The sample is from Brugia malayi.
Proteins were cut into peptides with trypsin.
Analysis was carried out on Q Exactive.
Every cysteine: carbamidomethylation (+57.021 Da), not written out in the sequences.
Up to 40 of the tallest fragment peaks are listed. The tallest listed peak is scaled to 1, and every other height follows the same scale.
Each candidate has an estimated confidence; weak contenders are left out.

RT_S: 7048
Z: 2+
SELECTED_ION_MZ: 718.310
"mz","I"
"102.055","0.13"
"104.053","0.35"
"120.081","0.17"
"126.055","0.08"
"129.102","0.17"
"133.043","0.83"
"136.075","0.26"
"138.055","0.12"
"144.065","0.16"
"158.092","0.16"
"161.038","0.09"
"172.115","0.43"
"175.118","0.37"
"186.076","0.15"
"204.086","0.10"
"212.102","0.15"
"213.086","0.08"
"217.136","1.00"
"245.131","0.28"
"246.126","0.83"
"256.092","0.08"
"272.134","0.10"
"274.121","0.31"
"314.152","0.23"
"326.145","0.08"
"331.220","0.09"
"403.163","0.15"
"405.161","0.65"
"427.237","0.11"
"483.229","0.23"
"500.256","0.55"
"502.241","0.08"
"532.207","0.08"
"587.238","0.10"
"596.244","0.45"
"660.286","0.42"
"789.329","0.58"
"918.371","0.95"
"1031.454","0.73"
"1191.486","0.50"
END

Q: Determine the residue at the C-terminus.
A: Arginine [R].

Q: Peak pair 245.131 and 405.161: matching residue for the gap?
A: The gap equals 160.030 and corresponds to cysteine (C) with carbamidomethylation, which has a residue mass of 160.031.

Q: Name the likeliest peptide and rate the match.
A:
#1 MLCIEECPNNR, firm, 99%

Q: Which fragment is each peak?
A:
* 217.14 = a2
* 918.37 = y7
* 133.04 = immonium C(cam)
* 246.13 = int. LC-CO
* 1031.45 = y8
* 405.16 = b3
* 789.33 = y6
* 500.26 = y4
* 1191.49 = y9
* 596.24 = y9++
* 660.29 = y5
* 175.12 = y1
* 104.05 = immonium M
* 274.12 = int. LC
* 245.13 = b2
* 483.23 = y4-NH3
* 158.09 = y1-NH3
* 403.16 = int. CIE
* 212.10 = int. PN
* 102.06 = immonium E
* 587.24 = y9-H2O++
* 272.13 = y2-NH3
* 326.15 = int. PNN
* 532.21 = int. CIEE